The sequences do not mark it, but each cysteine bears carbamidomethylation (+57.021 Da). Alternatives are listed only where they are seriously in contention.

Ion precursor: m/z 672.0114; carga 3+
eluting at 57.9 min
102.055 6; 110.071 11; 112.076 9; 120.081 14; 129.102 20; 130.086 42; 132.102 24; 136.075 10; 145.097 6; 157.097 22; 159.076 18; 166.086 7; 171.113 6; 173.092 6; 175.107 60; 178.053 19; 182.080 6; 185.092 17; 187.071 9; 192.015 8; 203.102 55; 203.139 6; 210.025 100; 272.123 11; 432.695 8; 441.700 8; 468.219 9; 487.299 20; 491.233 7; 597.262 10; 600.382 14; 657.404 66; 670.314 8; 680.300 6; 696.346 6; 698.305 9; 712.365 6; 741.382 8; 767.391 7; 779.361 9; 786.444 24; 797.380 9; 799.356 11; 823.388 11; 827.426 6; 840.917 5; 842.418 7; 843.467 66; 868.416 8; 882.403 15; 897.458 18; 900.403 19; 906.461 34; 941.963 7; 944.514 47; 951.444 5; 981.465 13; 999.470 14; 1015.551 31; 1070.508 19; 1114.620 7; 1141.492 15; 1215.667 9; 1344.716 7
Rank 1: TTSATAHETVATGEGLRQAL (prob. 99%)
Modified residues: none
Mass error: -0.2 ppm
Explained intensity: 60%
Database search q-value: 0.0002
Protein match: Tripartite motif-containing protein 3 (TRIM3, O75382)
Species: Homo sapiens
Observed mass: 2013.012 Da
Assigned peaks:
y1: 132.10
y2: 203.14
y4: 487.30
y5: 600.38
y6: 657.40
y7: 786.44
y8: 843.47
y9: 944.51
y10: 1015.55
y11: 1114.62
y12: 1215.67
y13: 1344.72
y14^2: 741.38
y16^2: 827.43
b2: 203.10
b7: 670.31
b8: 799.36
b9: 900.40
b10: 999.47
b11: 1070.51
b17^2: 842.42
b19^2: 941.96
b2-H2O: 185.09
b3-H2O: 272.12
b9-H2O^2: 441.70
b10-H2O: 981.47
b10-H2O^2: 491.23
a2: 175.11
AT-CO internal: 145.10
SA internal: 159.08
VA internal: 171.11
AT internal: 173.09
GE internal: 187.07
E immonium: 102.06
H immonium: 110.07

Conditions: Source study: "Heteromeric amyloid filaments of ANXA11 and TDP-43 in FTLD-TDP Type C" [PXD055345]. Origin (species): Homo sapiens. Experimental condition: material: prefrontal cortex, sarkosyl-insoluble filament extract; clinical group: FTLD-TDP type C; extract: sarkosyl-insoluble, chymotrypsin digest; fraction: 3. Digestion protease: chymotrypsin. Peptides were fragmented with HCD and the spectra were recorded on Q Exactive Plus.